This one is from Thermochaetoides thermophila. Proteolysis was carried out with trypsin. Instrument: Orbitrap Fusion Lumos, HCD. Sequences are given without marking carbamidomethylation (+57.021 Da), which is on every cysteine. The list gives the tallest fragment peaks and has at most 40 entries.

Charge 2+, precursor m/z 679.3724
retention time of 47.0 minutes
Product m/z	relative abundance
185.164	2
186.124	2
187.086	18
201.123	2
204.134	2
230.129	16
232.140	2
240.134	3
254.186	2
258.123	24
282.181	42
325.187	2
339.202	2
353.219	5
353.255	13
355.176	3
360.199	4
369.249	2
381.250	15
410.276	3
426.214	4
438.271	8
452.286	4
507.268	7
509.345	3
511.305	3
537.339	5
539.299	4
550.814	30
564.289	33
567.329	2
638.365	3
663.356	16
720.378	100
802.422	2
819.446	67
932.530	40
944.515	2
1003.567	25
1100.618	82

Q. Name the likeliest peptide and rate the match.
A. AWPALVGVGFGAGR [confident]

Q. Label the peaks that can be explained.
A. a2 at 230.129; y2 at 232.140; b2 at 258.123; internal-PAL at 282.181; b3 at 355.176; y4 at 360.199; internal-LVGV at 369.249; internal-PALV at 381.250; b4 at 426.214; internal-PALVG at 438.271; y5 at 507.268; a5 at 511.305; internal-PALVGV at 537.339; b5 at 539.299; y12^2 at 550.814; y6 at 564.289; b6 at 638.365; y7 at 663.356; y8 at 720.378; y9-NH3 at 802.422; y9 at 819.446; y10 at 932.530; y11 at 1003.567; y12 at 1100.618

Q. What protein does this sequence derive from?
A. MICOS complex subunit MIC10 (CTHT_0022940, G0S4I4, Chaetomium thermophilum), residues 55 to 68.